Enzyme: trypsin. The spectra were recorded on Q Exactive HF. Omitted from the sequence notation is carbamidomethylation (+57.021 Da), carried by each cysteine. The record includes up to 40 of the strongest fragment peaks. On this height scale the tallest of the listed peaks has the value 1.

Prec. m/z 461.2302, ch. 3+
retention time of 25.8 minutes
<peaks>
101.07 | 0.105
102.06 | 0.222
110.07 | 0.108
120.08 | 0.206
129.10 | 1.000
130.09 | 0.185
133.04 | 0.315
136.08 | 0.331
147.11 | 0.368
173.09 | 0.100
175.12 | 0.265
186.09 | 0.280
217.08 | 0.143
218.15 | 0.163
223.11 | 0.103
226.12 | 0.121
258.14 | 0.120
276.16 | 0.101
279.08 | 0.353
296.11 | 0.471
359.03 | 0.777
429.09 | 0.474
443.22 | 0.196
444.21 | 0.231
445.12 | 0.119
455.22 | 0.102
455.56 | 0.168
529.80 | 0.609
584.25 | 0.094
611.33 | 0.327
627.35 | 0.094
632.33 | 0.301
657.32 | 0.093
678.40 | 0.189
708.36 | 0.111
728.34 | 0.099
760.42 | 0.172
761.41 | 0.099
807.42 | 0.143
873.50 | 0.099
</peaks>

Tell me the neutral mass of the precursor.
1380.669 Da, found by subtracting 1.00728 from the m/z and multiplying the difference by 3.

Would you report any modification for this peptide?
No modifications to list.

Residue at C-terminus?
Lysine (K).

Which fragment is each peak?
y1 = 147.11; y2 = 276.16; y5 = 632.33; y6 = 760.42; y7 = 873.50; y9(2+) = 529.80; y10(2+) = 611.33; y1-18 = 129.10; y1-17 = 130.09; y2-18 = 258.14; a1 = 133.04; a2 = 296.11; prec-17(3+) = 455.56; immonium Q = 101.07; immonium E = 102.06; immonium Y = 136.08

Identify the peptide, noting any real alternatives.
1) CYGQIKELNEK, probability 0.99

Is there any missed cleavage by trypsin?
The count is 1, after K6.

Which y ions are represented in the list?
y1, y2, y5, y6, y7, y9 and y10.

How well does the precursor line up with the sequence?
Theoretical m/z = 461.2309, thus error = -1.4 ppm.